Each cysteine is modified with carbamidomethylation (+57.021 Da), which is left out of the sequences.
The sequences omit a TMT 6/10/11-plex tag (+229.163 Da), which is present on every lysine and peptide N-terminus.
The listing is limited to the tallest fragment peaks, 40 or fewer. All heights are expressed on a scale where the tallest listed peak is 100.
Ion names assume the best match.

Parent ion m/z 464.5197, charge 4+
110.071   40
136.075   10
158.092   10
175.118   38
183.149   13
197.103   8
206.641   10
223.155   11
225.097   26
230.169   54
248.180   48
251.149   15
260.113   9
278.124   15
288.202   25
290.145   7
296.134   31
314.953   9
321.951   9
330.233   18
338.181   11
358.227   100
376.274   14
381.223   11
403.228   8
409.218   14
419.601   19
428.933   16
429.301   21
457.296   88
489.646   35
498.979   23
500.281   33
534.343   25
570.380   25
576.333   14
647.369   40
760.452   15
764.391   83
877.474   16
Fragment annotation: imm(H) = 110.07; imm(Y) = 136.08; y1-17 = 158.09; y1 = 175.12; SH-28 internal = 197.10; HL-28 internal = 223.16; SH internal = 225.10; tag ion = 230.17; HL internal = 251.15; ASH-18 internal = 278.12; y2 = 288.20; ASH internal = 296.13; a1 = 330.23; SHL internal = 338.18; b1 = 358.23; IASH internal = 409.22; a2 = 429.30; b2 = 457.30; b3 = 570.38; y6 = 764.39; y7 = 877.47
Sequences that fit:
1) QVLIASHLPSYELR: 0.99
Modified residues: only the fixed ones
Molecular formula: C82[13C]4H140N21[15N]O23
Calculated mass: 1854.0566 Da
Matched intensity: 65%
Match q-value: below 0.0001
Residues the ladder does not order: I4-H7, P9-E12

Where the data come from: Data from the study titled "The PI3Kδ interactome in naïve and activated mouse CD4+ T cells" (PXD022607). The sample was sourced from Mus musculus. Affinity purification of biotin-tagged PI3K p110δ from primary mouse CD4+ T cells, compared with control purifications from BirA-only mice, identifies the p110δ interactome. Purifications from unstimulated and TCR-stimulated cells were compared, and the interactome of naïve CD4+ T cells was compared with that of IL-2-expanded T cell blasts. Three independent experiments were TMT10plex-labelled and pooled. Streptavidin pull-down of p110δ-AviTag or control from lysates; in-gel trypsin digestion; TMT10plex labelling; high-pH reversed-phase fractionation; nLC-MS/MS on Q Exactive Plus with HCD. Sample details: material: CD4+ T cell blasts; extract: streptavidin affinity purification; mixed: p110δ-AviTag vs control pull-down, unstimulated vs TCR-stimulated. Peptides were produced with trypsin as the protease. Fragmentation: HCD; instrument: Q Exactive Plus.